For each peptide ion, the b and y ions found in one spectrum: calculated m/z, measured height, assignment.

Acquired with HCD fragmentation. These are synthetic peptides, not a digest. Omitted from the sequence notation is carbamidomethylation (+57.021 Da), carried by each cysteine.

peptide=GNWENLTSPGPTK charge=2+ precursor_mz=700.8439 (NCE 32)
(1229.616; 62) "y11+"
(1043.537; 358) "y10+"
(914.494; 562) "y9+"
(815.368; 13) "b7+"
(800.451; 238) "y8+"
(714.321; 47) "b6+"
(687.367; 581) "y7+"
(615.312; 26) "y11++"
(586.320; 425) "y6+"
(499.287; 1000) "y5+"
(487.194; 42) "b4+"
(402.235; 140) "y4+"
(358.151; 148) "b3+"
(345.213; 151) "y3+"
(248.160; 25) "y2+"
(172.072; 73) "b2+"
(147.113; 100) "y1+"

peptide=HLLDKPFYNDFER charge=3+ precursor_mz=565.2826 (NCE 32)
(1330.606; 38) "y10+"
(1215.579; 24) "y9+"
(1087.484; 987) "y8+"
(990.432; 351) "y7+"
(851.477; 30) "b7+"
(843.363; 685) "y6+"
(778.891; 282) "y12++"
(722.349; 324) "y11++"
(695.843; 11) "b11++"
(680.300; 580) "y5+"
(665.807; 66) "y10++"
(622.309; 88) "b10++"
(608.293; 210) "y9++"
(607.356; 141) "b5+"
(566.257; 328) "y4+"
(564.795; 14) "b9++"
(544.246; 318) "y8++"
(507.774; 62) "b8++"
(479.261; 212) "b4+"
(451.230; 372) "y3+"
(426.242; 106) "b7++"
(364.234; 89) "b3+"
(352.708; 135) "b6++"
(304.162; 46) "y2+"
(251.150; 1000) "b2+"
(226.119; 229) "y3++"
(175.119; 320) "y1+"

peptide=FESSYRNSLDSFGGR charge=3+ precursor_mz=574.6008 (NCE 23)
(971.422; 15) "b8+"
(838.405; 3) "y8+"
(787.863; 161) "y14++"
(770.347; 5) "b6+"
(751.373; 15) "y7+"
(723.342; 1000) "y13++"
(679.826; 86) "y12++"
(643.786; 11) "b11++"
(638.289; 139) "y6+"
(636.310; 35) "y11++"
(600.270; 30) "b10++"
(554.778; 12) "y10++"
(542.757; 21) "b9++"
(523.262; 79) "y5+"
(486.215; 22) "b8++"
(436.230; 31) "y4+"
(376.190; 2) "y7++"
(364.150; 22) "b3+"
(289.162; 35) "y3+"
(277.118; 214) "b2+"
(262.135; 4) "y5++"
(218.619; 4) "y4++"

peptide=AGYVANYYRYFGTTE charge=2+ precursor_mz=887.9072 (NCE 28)
(1526.706; 179) "b13+"
(1483.685; 144) "y12+"
(1425.659; 188) "b12+"
(1384.617; 1000) "y11+"
(1368.637; 425) "b11+"
(1313.580; 665) "y10+"
(1221.569; 215) "b10+"
(1199.537; 410) "y9+"
(1058.505; 175) "b9+"
(1036.473; 576) "y8+"
(873.410; 229) "y7+"
(739.341; 100) "b7+"
(576.278; 46) "b6+"
(554.246; 106) "y5+"
(529.756; 59) "b9++"
(462.235; 149) "b5+"
(407.177; 84) "y4+"
(391.198; 287) "b4+"
(350.156; 76) "y3+"
(292.129; 955) "b3+"
(249.108; 711) "y2+"
(148.060; 169) "y1+"
(129.066; 25) "b2+"

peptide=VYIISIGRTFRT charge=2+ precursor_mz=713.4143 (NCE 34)
(1326.753; 6) "y11+"
(1163.690; 22) "y10+"
(1150.662; 19) "b10+"
(1050.605; 36) "y9+"
(1003.594; 18) "b9+"
(937.521; 44) "y8+"
(902.546; 29) "b8+"
(850.489; 12) "y7+"
(737.405; 27) "y6+"
(680.384; 12) "y5+"
(663.880; 105) "y11++"
(653.885; 185) "b11++"
(582.348; 102) "y10++"
(576.339; 30) "b5+"
(525.806; 50) "y9++"
(524.283; 55) "y4+"
(489.307; 30) "b4+"
(469.264; 41) "y8++"
(425.748; 24) "y7++"
(423.235; 43) "y3+"
(376.223; 325) "b3+"
(369.206; 13) "y6++"
(276.167; 23) "y2+"
(263.139; 1000) "b2+"
(120.066; 7) "y1+"

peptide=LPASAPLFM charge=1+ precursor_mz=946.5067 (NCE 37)
(650.387; 19) "b7+"
(578.301; 14) "y5+"
(537.303; 52) "b6+"
(507.264; 157) "y4+"
(440.250; 84) "b5+"
(410.211; 28) "y3+"
(369.213; 190) "b4+"
(297.127; 492) "y2+"
(282.181; 232) "b3+"
(211.144; 1000) "b2+"
(150.058; 57) "y1+"